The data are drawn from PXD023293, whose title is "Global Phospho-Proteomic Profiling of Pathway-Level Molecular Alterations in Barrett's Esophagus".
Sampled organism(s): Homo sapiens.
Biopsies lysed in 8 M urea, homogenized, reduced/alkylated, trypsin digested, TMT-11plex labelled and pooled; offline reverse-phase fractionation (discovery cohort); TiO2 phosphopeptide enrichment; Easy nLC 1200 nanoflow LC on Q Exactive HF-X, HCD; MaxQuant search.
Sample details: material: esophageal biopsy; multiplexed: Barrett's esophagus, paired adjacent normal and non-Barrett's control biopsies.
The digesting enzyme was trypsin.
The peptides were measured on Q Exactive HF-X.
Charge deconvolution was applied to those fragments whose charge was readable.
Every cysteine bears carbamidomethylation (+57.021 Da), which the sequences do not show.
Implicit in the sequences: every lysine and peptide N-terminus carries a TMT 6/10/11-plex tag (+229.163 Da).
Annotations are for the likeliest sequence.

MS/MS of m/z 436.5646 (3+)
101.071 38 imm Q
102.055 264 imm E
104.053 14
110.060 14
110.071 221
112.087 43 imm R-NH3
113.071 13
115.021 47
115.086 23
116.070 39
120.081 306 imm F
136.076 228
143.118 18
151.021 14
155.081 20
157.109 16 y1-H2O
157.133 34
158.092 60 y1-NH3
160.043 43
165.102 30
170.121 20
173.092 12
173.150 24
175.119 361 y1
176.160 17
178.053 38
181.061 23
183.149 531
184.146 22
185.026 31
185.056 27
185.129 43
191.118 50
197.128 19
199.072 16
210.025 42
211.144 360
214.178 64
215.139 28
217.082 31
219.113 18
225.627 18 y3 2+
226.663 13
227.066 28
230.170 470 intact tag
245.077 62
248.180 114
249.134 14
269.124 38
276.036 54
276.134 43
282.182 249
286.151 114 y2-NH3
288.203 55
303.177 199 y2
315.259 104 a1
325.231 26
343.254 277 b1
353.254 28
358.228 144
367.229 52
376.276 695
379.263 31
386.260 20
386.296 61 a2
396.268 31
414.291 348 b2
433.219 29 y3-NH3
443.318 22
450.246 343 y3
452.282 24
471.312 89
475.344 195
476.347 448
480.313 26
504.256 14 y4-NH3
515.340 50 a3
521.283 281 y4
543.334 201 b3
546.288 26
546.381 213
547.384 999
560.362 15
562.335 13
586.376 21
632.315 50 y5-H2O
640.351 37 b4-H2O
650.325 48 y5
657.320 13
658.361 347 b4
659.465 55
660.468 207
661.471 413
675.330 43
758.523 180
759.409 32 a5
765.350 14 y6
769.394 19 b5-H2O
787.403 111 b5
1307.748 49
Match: LAEDEAFQR
Chance of being right: 0.99
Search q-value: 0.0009
Protein match: Plectin (PLEC, Q15149)
Residues: 2006-2014
Species: Homo sapiens
Precursor neutral mass: 1306.672 Da